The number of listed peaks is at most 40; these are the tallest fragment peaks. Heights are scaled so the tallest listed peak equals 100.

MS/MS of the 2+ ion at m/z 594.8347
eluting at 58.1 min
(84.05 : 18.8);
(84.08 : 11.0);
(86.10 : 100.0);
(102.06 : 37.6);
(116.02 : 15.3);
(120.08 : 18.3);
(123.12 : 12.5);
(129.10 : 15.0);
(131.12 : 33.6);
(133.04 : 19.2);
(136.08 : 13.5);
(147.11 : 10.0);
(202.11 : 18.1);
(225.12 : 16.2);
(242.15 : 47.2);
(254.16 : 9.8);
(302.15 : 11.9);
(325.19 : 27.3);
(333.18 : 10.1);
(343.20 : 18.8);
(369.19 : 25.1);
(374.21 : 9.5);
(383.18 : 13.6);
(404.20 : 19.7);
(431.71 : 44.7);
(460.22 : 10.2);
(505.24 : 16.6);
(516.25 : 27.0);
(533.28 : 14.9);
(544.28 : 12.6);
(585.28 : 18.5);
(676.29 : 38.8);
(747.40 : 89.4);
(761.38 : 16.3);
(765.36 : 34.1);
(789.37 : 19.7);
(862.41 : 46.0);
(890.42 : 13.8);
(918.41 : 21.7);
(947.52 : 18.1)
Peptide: LQTVPGFIEGK
Probability correct: 0.99
Other possibilities: none close
Precursor error: -0.1 ppm; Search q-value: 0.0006; Precursor neutral mass: 1187.655 Da
Fragment ions: y1 (147.11); y3 (333.18); y7 (747.40); y7 2+ (374.21); y9 (947.52); b2 (242.15); b3 (343.20); y1-H2O (129.10); b2-NH3 (225.12); b3-H2O (325.19); int. PGF (302.15); int. PGFIE (544.28); E-H2O immonium (84.05); K-NH3 immonium (84.08); L/I immonium (86.10); E immonium (102.06); F immonium (120.08)

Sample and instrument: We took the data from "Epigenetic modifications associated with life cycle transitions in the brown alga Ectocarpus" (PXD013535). Sample species: Ectocarpus siliculosus. Conditions of this sample: strain: Ec32; material: histones from isolated nuclei; extract: acid-extracted histones, SDS-PAGE gel band, protease digest. Proteolysis: trypsin. Instrument used: Q Exactive HF-X. Fragmentation used: HCD.